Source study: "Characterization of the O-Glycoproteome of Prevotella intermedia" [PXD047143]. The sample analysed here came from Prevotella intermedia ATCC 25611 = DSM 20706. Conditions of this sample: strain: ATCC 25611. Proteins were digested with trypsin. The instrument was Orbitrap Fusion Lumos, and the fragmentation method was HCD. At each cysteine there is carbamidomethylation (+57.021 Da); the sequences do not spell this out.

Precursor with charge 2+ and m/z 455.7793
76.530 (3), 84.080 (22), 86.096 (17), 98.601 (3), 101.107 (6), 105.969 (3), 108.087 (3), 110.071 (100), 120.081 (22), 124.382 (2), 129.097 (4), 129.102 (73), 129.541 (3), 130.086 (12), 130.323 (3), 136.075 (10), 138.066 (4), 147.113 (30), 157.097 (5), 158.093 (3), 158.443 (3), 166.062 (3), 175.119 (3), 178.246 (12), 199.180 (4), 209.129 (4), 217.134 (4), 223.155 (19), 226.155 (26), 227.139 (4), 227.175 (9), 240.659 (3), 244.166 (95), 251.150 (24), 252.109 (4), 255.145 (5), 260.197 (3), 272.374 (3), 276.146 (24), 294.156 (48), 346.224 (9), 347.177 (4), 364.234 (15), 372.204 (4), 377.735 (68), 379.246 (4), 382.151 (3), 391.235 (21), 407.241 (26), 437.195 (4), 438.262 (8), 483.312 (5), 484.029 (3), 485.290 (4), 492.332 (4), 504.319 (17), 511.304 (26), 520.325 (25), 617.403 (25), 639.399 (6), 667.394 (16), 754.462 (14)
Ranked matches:
- GVHILFPK: 99%
PTMs: none; Molecular formula: C45H71N11O9; Calculated monoisotopic mass: 909.5436 Da; Backbone bonds with an ion: 6 of 7; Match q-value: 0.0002; Source protein: 2,3-bisphosphoglycerate-independent phosphoglycerate mutase (gpmI, A0A2D3NC18); Taxon: Prevotella intermedia; Specificity: one end was not made by the enzyme; Order taken from the database: G1-V2
Peak annotations: 110.071 (imm(H)), 244.166 (y2), 129.102 (a2), 377.735 (y6(2+)), 294.156 (b3), 147.113 (y1), 407.241 (b4), 226.155 (y2-H2O), 511.304 (int(HILF)), 520.325 (b5), 617.403 (y5), 276.146 (b3-H2O), 251.150 (int(HI)), 120.081 (imm(F)), 84.080 (imm(K-NH3)), 391.235 (y3), 223.155 (int(HI-CO)), 504.319 (y4), 86.096 (imm(L/I)), 667.394 (b6), 364.234 (int(HIL)), 754.462 (y6), 130.086 (y1-NH3), 227.175 (int(IL)), 639.399 (a6), 101.107 (imm(K)), 157.097 (b2), 379.246 (a4), 227.139 (y2-NH3), 492.332 (a5), 199.180 (int(IL-CO))